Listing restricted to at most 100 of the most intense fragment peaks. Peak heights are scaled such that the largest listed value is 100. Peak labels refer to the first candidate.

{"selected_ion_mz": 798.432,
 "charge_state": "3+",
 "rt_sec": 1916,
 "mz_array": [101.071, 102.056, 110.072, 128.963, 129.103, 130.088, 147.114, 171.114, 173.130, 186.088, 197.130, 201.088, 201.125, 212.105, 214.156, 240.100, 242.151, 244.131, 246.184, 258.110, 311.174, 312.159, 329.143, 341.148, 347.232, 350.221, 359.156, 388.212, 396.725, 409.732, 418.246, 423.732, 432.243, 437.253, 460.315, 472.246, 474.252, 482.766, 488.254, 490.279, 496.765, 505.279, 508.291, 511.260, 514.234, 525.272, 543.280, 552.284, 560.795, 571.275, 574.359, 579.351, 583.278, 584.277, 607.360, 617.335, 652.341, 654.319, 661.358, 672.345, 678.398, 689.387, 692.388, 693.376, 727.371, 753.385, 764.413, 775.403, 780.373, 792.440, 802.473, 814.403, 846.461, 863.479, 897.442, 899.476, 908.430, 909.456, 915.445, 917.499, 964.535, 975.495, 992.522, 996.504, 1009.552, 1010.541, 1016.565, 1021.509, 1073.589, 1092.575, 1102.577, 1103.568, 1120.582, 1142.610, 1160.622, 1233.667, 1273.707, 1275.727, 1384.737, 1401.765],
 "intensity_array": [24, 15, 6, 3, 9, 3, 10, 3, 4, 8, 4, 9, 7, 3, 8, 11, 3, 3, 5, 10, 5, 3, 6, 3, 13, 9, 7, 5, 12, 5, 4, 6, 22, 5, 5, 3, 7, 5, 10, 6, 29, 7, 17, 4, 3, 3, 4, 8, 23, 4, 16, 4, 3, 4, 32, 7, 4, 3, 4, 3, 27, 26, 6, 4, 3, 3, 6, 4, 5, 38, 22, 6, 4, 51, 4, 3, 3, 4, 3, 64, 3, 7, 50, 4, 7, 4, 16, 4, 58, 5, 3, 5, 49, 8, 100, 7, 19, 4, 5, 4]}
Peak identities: 1160.62 y11, 917.50 y8, 1073.59 y10, 863.48 b9, 992.52 b10, 1120.58 b11, 792.44 b8, 607.36 b6, 496.77 b10(2+), 678.40 b7, 689.39 y6, 101.07 imm. Q, 560.80 b11(2+), 432.24 b9(2+), 802.47 y7, 1273.71 y12, 508.29 b5, 1016.57 y9, 574.36 y5, 102.06 imm. E, 347.23 y3, 396.73 b8(2+), 240.10 int. EQ-H2O, 147.11 y1, 488.25 b10-NH3(2+), 258.11 int. EQ, 350.22 b3, 201.09 int. AE, 129.10 y1-H2O, 552.28 b11-NH3(2+), 186.09 int. AN, 1142.61 y11-H2O, 214.16 int. QI-CO, 359.16 int. SGVD, 201.13 int. IS, 1233.67 b12, 975.50 b10-NH3, 617.34 b12(2+), 490.28 b5-H2O, 423.73 b9-NH3(2+), 692.39 y13-H2O(2+), 110.07 imm. H, 388.21 b8-NH3(2+), 460.32 y4, 1384.74 y13-NH3, 437.25 b4, 246.18 y2, 173.13 int. IS-CO, 652.34 b13-NH3(2+), 1401.77 y13, 244.13 int. SGV, 130.09 y1-NH3, 242.15 int. QI, 171.11 int. AV, 1102.58 b11-H2O
Proposed peptide: VLHSAVANAEQISGVDIDNLTVK (0.99)
Elemental formula: C103H173N29O36 | Share of listed intensity explained: 83% | Backbone bonds with an ion: 20 of 22 | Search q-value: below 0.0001 | Residues whose order the peaks leave open: V1-H3

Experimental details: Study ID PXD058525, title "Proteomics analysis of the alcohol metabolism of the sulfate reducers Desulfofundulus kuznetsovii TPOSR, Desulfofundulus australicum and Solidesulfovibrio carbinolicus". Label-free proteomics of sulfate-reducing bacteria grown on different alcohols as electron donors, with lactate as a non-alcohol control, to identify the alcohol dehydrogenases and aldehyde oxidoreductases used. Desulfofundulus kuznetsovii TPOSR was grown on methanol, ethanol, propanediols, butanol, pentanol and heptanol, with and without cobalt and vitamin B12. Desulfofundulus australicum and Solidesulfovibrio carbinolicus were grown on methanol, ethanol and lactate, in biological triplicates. Experimental condition: material: cells; genotype: wild type; treatment: electron donor: methanol; dose: 20 mM; medium: sulfate basal medium with cobalt and vitamin B12; time: mid-exponential phase. Proteolytic enzyme: trypsin. Acquisition details: instrument Orbitrap Exploris 480, fragmentation HCD.